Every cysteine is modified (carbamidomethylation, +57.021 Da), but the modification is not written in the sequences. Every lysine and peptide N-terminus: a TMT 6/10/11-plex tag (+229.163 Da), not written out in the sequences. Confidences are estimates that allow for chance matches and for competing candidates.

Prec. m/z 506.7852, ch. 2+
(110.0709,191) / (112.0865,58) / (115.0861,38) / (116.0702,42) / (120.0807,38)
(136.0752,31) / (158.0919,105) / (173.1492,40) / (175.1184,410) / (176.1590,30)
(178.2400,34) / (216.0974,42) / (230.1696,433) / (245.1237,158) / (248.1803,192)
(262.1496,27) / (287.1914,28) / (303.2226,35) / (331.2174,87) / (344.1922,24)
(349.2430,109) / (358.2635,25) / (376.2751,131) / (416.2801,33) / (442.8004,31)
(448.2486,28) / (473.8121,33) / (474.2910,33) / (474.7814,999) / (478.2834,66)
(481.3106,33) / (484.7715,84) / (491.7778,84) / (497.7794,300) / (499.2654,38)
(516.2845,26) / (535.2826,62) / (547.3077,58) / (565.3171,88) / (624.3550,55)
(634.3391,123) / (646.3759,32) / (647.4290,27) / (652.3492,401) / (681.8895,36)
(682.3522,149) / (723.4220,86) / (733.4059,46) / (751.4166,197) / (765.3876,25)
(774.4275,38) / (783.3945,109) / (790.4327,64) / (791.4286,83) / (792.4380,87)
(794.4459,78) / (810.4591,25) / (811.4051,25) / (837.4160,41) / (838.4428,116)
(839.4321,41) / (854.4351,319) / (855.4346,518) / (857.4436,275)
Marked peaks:
112.0865	imm. R-NH3
120.0807	imm. F
158.0919	y1-NH3+
175.1184	y1+
230.1696	cleaved tag
245.1237	y2-NH3+
262.1496	y2+
303.2226	a1+
331.2174	b1+
344.1922	y3-NH3+
448.2486	y4+
478.2834	b2+
497.7794	prec-H2O++
535.2826	y5+
547.3077	b3-H2O+
565.3171	b3+
624.3550	a4+
634.3391	b4-H2O+
652.3492	b4+
682.3522	y6+
723.4220	a5+
733.4059	b5-H2O+
751.4166	b5+
810.4591	a6+
838.4428	b6+
Leading candidate: TFSSVSR - 99%
Modified residues: only the fixed ones; Formula: C41[13C]4H74N11[15N]O14; Theoretical neutral mass: 1011.5552 Da; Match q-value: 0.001; Protein match: LPS responsive beige-like anchor protein (LRBA, A0ABI7YHW0); Protein positions: 2342-2348; Precursor neutral mass: 1011.556 Da; Residues the ladder does not order: none

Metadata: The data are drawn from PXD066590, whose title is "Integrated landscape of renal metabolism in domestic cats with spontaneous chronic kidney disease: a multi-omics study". Organism of origin: Felis catus. Recorded for this sample: material: kidney cortex. Protein digestion was performed with trypsin. The instrument was Orbitrap Fusion Lumos.